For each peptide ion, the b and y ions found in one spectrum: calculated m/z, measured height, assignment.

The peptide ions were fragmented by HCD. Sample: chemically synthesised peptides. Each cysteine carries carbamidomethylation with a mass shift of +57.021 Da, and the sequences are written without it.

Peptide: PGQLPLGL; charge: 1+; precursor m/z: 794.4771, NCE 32
- 663.3824 (50) (b7)
- 606.3610 (90) (b6)
- 512.3442 (110) (y5)
- 493.2769 (130) (b5)
- 399.2602 (710) (y4)
- 396.2242 (400) (b4)
- 302.2074 (60) (y3)
- 283.1401 (1000) (b3)

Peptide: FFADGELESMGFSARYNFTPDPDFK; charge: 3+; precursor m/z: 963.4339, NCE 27
- 1371.5945 (50) (b24^2+)
- 1298.0603 (950) (b23^2+)
- 1297.5789 (350) (y23^2+)
- 1262.0603 (110) (y22^2+)
- 1243.5630 (50) (y10)
- 1204.5468 (140) (y21^2+)
- 1176.0361 (70) (y20^2+)
- 1111.5148 (210) (y19^2+)
- 1054.9728 (230) (y18^2+)
- 990.4515 (290) (y17^2+)
- 946.9354 (90) (y16^2+)
- 909.3989 (50) (b8)
- 881.4152 (180) (y15^2+)
- 819.3883 (120) (y7)
- 780.3563 (80) (b7)
- 779.3702 (40) (y13^2+)
- 718.3406 (200) (y6)
- 506.2609 (1000) (y4)
- 481.2082 (120) (b4)
- 409.2082 (40) (y3)
- 366.1812 (130) (b3)
- 295.1441 (610) (b2)
- 294.1812 (430) (y2)

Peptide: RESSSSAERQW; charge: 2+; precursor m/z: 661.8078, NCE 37
- 1166.5072 (350) (y10)
- 1118.5184 (20) (b10)
- 1037.4647 (480) (y9)
- 990.4599 (60) (b9)
- 950.4326 (180) (y8)
- 863.4006 (160) (y7)
- 834.3588 (730) (b8)
- 776.3686 (130) (y6)
- 705.3162 (470) (b7)
- 689.3365 (100) (y5)
- 634.2791 (240) (b6)
- 618.2994 (50) (y4)
- 559.7629 (340) (b10^2+)
- 547.2471 (120) (b5)
- 495.7336 (1000) (b9^2+)
- 489.2568 (330) (y3)
- 460.2150 (70) (b4)
- 373.1830 (40) (b3)
- 333.1557 (90) (y2)
- 286.1510 (220) (b2)
- 205.0972 (160) (y1)

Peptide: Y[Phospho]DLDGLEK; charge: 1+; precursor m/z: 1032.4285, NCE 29
- 886.3230 (270) (b7)
- 757.2804 (190) (b6)
- 674.3719 (600) (y6)
- 644.1964 (160) (b5)
- 561.2878 (190) (y5)
- 446.2609 (1000) (y4)
- 389.2395 (100) (y3)
- 276.1554 (90) (y2)

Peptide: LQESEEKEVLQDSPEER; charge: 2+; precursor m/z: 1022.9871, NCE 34
- 1803.8243 (180) (y15)
- 1674.7817 (220) (y14)
- 1587.7496 (110) (y13)
- 1458.7070 (250) (y12)
- 1428.6853 (70) (b12)
- 1329.6644 (340) (y11)
- 1201.5696 (540) (y10)
- 1185.5997 (60) (b10)
- 1072.5270 (620) (y9)
- 973.4585 (850) (y8)
- 966.4451 (50) (y16^2+)
- 902.4158 (170) (y15^2+)
- 860.3745 (430) (y7)
- 837.8945 (110) (y14^2+)
- 732.3159 (240) (y6)
- 665.3359 (70) (y11^2+)
- 617.2889 (1000) (y5)
- 587.2672 (70) (b5)
- 530.2569 (300) (y4)
- 371.1925 (110) (b3)
- 304.1616 (220) (y2)
- 242.1499 (330) (b2)
- 175.1190 (220) (y1)

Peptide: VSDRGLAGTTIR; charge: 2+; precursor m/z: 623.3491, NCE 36
- 1071.5793 (140) (b11)
- 958.4952 (920) (b10)
- 857.4476 (120) (b9)
- 788.4625 (550) (y8)
- 756.3999 (50) (b8)
- 731.4410 (100) (y7)
- 699.3784 (60) (b7)
- 628.3413 (40) (b6)
- 618.3569 (400) (y6)
- 573.8149 (50) (y11^2+)
- 547.3198 (270) (y5)
- 530.2989 (120) (y10^2+)
- 472.7854 (1000) (y9^2+)
- 458.2358 (190) (b4)
- 288.2030 (100) (y2)
- 187.1077 (50) (b2)
- 175.1190 (890) (y1)

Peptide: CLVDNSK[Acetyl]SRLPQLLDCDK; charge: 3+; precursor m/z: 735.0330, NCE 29
- 1101.5609 (30) (y9)
- 988.4768 (210) (y8)
- 965.4886 (1000) (y16^2+)
- 915.9543 (830) (y15^2+)
- 858.4409 (350) (y14^2+)
- 801.4194 (210) (y13^2+)
- 763.3655 (50) (y6)
- 757.9034 (100) (y12^2+)
- 672.8506 (130) (y11^2+)
- 650.2814 (50) (y5)
- 537.1973 (150) (y4)
- 488.2173 (30) (b4)
- 422.1704 (130) (y3)
- 373.1904 (160) (b3)
- 274.1220 (510) (b2)
- 147.1128 (130) (y1)

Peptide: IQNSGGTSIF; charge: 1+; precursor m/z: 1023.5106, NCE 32
- 910.4265 (150) (y9)
- 858.4316 (190) (b9)
- 745.3475 (180) (b8)
- 658.3155 (170) (b7)
- 443.2249 (210) (b4)
- 356.1928 (340) (b3)
- 279.1703 (130) (y2)
- 242.1499 (1000) (b2)

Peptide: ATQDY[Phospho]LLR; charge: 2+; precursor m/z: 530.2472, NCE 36
- 988.4500 (30) (y7)
- 887.4023 (50) (y6)
- 759.3437 (1000) (y5)
- 644.3167 (490) (y4)
- 494.7286 (10) (y7^2+)
- 444.2048 (30) (y6^2+)
- 401.2871 (240) (y3)
- 380.1755 (20) (y5^2+)
- 288.2030 (480) (y2)
- 175.1190 (610) (y1)
- 173.0921 (180) (b2)

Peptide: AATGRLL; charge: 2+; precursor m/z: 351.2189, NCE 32
- 630.3933 (250) (y6)
- 570.3358 (70) (b6)
- 559.3562 (1000) (y5)
- 458.3085 (450) (y4)
- 401.2871 (40) (y3)
- 285.6715 (40) (b6^2+)
- 280.1818 (20) (y5^2+)
- 245.1860 (40) (y2)
- 143.0815 (180) (b2)
- 132.1019 (130) (y1)

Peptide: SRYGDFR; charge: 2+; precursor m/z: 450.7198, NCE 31
- 726.3206 (40) (b6)
- 657.2991 (130) (y5)
- 579.2521 (830) (b5)
- 494.2358 (50) (y4)
- 407.2037 (20) (b3)
- 322.1874 (1000) (y2)
- 244.1404 (40) (b2)
- 175.1190 (90) (y1)